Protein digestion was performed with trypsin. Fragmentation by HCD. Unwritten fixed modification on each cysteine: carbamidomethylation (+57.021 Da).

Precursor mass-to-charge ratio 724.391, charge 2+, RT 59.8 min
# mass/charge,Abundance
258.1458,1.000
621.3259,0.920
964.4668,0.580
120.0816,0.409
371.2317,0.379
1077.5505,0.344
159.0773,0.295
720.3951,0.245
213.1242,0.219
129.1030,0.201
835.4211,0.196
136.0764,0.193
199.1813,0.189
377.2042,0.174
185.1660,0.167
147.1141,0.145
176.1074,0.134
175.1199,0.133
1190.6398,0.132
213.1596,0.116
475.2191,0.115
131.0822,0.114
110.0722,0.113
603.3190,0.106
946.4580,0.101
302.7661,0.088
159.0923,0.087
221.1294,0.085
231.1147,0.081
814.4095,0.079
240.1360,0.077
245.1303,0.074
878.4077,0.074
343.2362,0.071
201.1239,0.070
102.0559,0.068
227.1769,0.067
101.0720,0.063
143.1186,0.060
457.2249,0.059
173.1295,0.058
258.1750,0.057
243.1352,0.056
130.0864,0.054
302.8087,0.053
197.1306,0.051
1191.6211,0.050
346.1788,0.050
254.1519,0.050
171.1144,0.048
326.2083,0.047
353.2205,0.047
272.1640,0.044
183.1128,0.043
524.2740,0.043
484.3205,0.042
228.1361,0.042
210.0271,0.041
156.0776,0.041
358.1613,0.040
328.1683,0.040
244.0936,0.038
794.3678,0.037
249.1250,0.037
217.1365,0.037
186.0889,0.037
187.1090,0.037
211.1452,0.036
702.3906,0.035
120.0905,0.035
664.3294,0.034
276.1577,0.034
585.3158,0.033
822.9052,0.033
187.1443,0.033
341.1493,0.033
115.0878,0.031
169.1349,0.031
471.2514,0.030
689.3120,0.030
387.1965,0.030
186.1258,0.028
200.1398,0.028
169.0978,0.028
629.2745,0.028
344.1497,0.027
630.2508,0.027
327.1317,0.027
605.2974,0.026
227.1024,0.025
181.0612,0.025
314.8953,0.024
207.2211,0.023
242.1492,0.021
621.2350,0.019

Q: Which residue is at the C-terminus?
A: Residue: lysine (K).

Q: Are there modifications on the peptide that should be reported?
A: Modifications to report: none.

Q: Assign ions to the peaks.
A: Imm-E at 102.0559 | Imm-F at 120.0816 | y1-H2O at 129.1030 | y1-NH3 at 130.0864 | a2 at 131.0822 | int AV-CO at 143.1186 | y1 at 147.1141 | b2 at 159.0773 | int VP-CO at 169.1349 | int AV at 171.1144 | int VL-CO at 185.1660 | int VP at 197.1306 | int LI-CO at 199.1813 | int VL at 213.1596 | int PF-CO at 217.1365 | int FT-CO at 221.1294 | int LI at 227.1769 | int FT-H2O at 231.1147 | b3-H2O at 240.1360 | int IE at 243.1352 | int PF at 245.1303 | int FT at 249.1250 | b3 at 258.1458 | y2 at 276.1577 | int PFT-H2O at 328.1683 | a4 at 343.2362 | int EDV at 344.1497 | int PFT at 346.1788 | b4-H2O at 353.2205 | int IED at 358.1613 | b4 at 371.2317 | y3 at 377.2042 | int PFTE at 475.2191 | b5 at 484.3205 | y4 at 524.2740 | y5-H2O at 603.3190 | y5 at 621.3259 | y6-H2O at 702.3906 | y6 at 720.3951 | y7 at 835.4211 | y8-H2O at 946.4580 | y8 at 964.4668 | y9 at 1077.5505 | y10 at 1190.6398

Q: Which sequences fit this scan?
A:
#1 SAVLIEDVPFTEK - 99%

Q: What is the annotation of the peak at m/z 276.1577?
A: m/z 276.1577 represents y2, namely the last 2 residues (EK), charge 1+.

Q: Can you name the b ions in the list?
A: b2, b3, b4 and b5.

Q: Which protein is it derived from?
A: Ribonuclease kappa (Rnasek, Q8K3C0, Mus musculus), residues 37 to 49; the same sequence is also encoded elsewhere (other genes: 1).